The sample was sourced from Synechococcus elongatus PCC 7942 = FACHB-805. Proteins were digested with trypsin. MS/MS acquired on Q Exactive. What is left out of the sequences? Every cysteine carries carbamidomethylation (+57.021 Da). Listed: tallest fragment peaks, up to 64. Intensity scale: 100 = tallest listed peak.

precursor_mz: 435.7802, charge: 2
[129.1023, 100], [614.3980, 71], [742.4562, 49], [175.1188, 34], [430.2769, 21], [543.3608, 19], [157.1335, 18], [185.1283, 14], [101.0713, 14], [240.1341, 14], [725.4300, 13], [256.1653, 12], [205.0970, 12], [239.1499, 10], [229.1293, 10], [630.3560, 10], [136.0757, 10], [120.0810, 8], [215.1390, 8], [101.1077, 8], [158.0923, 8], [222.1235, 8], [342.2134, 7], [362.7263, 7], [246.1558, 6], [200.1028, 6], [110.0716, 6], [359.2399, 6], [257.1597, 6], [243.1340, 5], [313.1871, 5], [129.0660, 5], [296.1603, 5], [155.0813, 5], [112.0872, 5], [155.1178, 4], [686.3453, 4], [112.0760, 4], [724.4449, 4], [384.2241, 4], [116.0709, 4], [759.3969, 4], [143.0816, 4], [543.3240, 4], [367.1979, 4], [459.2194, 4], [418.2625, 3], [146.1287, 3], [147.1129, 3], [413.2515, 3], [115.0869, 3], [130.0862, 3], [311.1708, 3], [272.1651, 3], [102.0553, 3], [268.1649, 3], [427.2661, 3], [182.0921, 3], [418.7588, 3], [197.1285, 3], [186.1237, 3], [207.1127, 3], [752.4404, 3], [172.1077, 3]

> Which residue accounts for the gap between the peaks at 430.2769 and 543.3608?
A difference of 113.0839 is observed; it matches leucine or isoleucine (L/I), residue mass 113.0841.

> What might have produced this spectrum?
KQAIALAR
Probability: 0.99

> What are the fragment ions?
101.0713 is imm Q | 101.1077 is a1 | 112.0872 is imm R-NH3 | 157.1335 is int(AI-CO) | 158.0923 is y1-NH3 | 172.1077 is int(QA-CO) | 175.1188 is y1 | 185.1283 is int(AI) | 200.1028 is int(QA) | 229.1293 is y2-NH3 | 239.1499 is b2-H2O | 240.1341 is b2-NH3 | 246.1558 is y2 | 256.1653 is int(AIA) | 257.1597 is b2 | 311.1708 is b3-NH3 | 313.1871 is int(QAI) | 342.2134 is y3-NH3 | 359.2399 is y3 | 384.2241 is int(QAIA) | 413.2515 is y4-NH3 | 427.2661 is p-NH3 2+ | 430.2769 is y4 | 543.3608 is y5 | 614.3980 is y6 | 725.4300 is y7-NH3 | 742.4562 is y7